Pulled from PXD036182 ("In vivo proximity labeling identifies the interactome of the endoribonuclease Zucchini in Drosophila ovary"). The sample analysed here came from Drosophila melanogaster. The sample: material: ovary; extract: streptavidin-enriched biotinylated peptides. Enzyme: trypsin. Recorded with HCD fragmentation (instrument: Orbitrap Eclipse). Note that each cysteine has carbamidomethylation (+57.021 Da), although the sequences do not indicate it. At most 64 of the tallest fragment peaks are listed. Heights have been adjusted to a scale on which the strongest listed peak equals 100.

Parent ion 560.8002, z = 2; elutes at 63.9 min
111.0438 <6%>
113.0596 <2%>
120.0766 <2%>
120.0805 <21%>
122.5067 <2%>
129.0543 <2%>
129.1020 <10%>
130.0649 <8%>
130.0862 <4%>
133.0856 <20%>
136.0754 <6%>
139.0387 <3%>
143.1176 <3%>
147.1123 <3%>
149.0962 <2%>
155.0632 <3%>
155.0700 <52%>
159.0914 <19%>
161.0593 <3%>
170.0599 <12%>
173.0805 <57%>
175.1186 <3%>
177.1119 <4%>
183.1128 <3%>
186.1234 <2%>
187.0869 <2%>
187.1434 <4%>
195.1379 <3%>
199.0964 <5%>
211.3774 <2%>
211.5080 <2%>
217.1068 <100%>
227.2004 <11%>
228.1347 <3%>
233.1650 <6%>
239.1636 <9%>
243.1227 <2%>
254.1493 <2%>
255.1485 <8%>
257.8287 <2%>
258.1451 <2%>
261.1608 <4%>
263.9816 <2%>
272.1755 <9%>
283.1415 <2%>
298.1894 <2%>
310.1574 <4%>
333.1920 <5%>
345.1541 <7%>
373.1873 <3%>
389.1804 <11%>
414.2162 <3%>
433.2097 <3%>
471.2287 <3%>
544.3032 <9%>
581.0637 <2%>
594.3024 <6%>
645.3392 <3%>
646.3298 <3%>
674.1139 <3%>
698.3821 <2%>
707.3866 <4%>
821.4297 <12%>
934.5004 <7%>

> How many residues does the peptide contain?
The peptide has 9 residues.

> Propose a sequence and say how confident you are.
WLNLGGFWK
Confidence in the match: 0.99

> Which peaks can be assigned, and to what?
120.0805 is immonium F | 129.1020 is y1-18 | 130.0862 is y1-17 | 147.1123 is y1 | 159.0914 is immonium W | 272.1755 is a2 | 333.1920 is y2 | 414.2162 is b3 | 594.3024 is y5 | 707.3866 is y6 | 821.4297 is y7